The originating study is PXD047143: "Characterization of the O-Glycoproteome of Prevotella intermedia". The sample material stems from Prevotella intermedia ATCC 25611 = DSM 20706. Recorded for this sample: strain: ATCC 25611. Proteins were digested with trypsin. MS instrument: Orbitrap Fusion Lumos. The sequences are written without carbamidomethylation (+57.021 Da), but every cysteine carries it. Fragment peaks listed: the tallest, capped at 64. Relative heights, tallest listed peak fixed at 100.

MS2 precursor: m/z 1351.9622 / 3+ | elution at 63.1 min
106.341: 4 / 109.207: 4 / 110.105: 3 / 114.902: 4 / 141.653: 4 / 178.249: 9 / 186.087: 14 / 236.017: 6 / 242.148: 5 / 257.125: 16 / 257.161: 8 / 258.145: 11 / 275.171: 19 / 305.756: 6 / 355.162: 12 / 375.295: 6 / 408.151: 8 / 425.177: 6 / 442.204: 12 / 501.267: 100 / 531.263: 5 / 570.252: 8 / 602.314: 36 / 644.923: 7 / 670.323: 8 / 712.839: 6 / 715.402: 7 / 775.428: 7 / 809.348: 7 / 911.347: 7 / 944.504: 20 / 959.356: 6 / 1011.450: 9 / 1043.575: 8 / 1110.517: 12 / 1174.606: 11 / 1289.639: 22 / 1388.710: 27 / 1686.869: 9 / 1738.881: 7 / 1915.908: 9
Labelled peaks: 275.171 (y2 +QK), 501.267 (y4 +PE), 602.314 (y5 +T), 715.402 (y6 +L), 944.504 (y8 +TQ), 1043.575 (y9 +V), 1174.606 (y10 +M), 1289.639 (y11 +D), 1388.710 (y12 +V), 1686.869 (y15 +GQI), 186.087 (b2 +NA), 257.125 (b3 +A), 442.204 (b5 +GQ), 1011.450 (b11), 1110.517 (b12 +V), 257.161 (y2-18), 258.145 (y2-17), 425.177 (b5-17), 809.348 (b9-17), 242.148 (QI internal), 355.162 (PEQ internal), 570.252 (PTGEGQ internal)
Rank 1: NAAGQPTGEGQVFM(ox)NYDNTNELGQIVDMVTQLTPEQK
Conf.: strong, 90%
Chemical formula: C171H269N47O63S2
Precursor mass error: -2.1 ppm
Matched intensity: 77%
Cleavages seen: 15 of 36
Protein's organism: Prevotella intermedia
Observed mass: 4052.865 Da